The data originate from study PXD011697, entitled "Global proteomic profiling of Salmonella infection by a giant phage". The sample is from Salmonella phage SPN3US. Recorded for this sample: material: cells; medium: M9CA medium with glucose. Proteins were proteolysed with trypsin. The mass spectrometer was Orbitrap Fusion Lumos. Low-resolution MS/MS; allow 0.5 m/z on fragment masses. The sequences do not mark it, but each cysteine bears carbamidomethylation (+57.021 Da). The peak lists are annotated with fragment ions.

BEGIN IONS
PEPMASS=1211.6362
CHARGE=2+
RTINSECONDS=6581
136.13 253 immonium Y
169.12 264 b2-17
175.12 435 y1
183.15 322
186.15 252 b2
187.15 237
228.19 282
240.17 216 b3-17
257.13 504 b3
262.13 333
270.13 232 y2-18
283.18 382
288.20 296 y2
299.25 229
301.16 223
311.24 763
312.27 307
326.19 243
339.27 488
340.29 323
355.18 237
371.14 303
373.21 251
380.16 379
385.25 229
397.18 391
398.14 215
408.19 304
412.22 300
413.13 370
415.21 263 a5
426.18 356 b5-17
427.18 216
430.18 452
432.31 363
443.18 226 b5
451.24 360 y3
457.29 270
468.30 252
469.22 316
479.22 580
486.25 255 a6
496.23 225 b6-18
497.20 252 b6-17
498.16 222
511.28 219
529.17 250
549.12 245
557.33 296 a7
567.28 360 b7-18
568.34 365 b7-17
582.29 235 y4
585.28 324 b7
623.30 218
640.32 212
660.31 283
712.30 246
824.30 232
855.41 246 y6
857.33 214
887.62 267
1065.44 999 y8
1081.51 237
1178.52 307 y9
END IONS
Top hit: QGAVSAAPFGSASILPISWMYIR [firm]
Modified residues: none
Elemental formula: C112H172N28O30S
Calculated monoisotopic mass: 2421.2515 Da
Error: +2.6 ppm
Intensity explained: 38%
Neutral mass: 2421.258 Da
Residues the ladder does not order: Q1-G2, V4-S5, P8-I14, P16-I17, S18-W19